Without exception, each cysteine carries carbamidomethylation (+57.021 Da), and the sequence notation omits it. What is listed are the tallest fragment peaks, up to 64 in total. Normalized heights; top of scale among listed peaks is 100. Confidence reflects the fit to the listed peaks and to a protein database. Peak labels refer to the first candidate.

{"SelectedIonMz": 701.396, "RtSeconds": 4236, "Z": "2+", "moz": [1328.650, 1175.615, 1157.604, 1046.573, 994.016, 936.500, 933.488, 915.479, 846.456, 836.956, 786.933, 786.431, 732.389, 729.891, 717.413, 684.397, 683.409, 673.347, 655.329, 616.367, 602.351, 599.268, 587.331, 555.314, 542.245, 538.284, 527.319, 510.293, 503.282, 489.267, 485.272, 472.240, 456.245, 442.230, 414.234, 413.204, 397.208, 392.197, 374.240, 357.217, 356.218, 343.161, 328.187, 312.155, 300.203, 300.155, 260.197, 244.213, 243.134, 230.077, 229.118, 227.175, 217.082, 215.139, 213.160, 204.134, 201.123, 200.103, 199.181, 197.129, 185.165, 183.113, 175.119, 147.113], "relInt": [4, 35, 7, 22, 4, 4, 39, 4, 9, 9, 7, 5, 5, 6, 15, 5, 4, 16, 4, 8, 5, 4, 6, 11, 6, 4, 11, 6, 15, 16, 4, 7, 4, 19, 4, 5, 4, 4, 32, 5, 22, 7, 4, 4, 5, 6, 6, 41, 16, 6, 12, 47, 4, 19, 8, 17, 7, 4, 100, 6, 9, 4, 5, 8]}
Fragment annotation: 147.11 [y1] | 204.13 [y2] | 374.24 [y4] | 503.28 [y5] | 616.37 [y6] | 717.41 [y7] | 846.46 [y8] | 933.49 [y9] | 1046.57 [y10] | 1175.62 [y11] | 227.18 [b2] | 356.22 [b3] | 786.43 [b7] | 357.22 [y4-NH3] | 485.27 [y5-H2O] | 915.48 [y9-H2O] | 1157.60 [y11-H2O] | 199.18 [a2] | 183.11 [internal LS-H2O] | 197.13 [internal TI-H2O] | 201.12 [internal LS] | 215.14 [internal TI] | 217.08 [internal SE] | 243.13 [internal IE] | 300.16 [internal IEG]
Interpretation: LIELSETIEGIGK
Confidence: confident, 99%
PTMs: none; Theoretical neutral mass: 1400.7763 Da; Intensity explained: 61%; Protein match: Uncharacterized protein (EHI_049680, C4LUG9); Residues: 48-60; Precursor neutral mass: 1400.777 Da

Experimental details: Material from Entamoeba histolytica HM-1:IMSS was analysed. Sample conditions: strain: HM-1:IMSS; material: trophozoites; genotype: empty vector (pEhEx-HA mock); treatment: DSP crosslinking; medium: BIS medium; extract: anti-HA co-immunoprecipitation eluate. The sample was digested using trypsin. Instrument: Orbitrap Fusion Lumos.